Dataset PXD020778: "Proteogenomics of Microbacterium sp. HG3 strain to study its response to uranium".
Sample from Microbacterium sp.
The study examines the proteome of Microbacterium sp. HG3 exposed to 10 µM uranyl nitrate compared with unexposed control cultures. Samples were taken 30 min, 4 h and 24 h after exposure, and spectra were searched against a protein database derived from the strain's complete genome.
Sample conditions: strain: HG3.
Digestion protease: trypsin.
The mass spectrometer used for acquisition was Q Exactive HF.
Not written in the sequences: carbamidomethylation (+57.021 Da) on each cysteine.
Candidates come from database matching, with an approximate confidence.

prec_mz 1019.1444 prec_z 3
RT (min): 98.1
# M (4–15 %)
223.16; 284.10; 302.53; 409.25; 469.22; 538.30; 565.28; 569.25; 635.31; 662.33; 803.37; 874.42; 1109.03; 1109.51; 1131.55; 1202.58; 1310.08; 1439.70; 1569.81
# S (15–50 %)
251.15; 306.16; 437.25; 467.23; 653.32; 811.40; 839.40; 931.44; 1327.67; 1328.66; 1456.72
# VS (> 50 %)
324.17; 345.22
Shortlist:
1) SVHLTDWPDEAQFPAADEIRDAMDAVR (90%)
PTMs: none
Monoisotopic mass: 3054.4141 Da
Explained intensity: 70%
Bonds covered: 8 of 26
Neutral mass: 3054.411 Da
Order taken from the database: S1-H3, P8-I19, R20-D21, A22-D24, A25-R27
Matched peaks: 223.16 -> HL-CO internal; 251.15 -> HL internal; 306.16 -> b3-H2O; 324.17 -> b3; 345.22 -> y3; 409.25 -> a4; 437.25 -> b4; 467.23 -> y8(2+); 538.30 -> b5; 635.31 -> b6-H2O; 653.32 -> b6; 662.33 -> y6; 803.37 -> b14-H2O(2+); 811.40 -> a7; 839.40 -> b7; 874.42 -> b16-H2O(2+); 1109.03 -> y20(2+); 1310.08 -> y23(2+)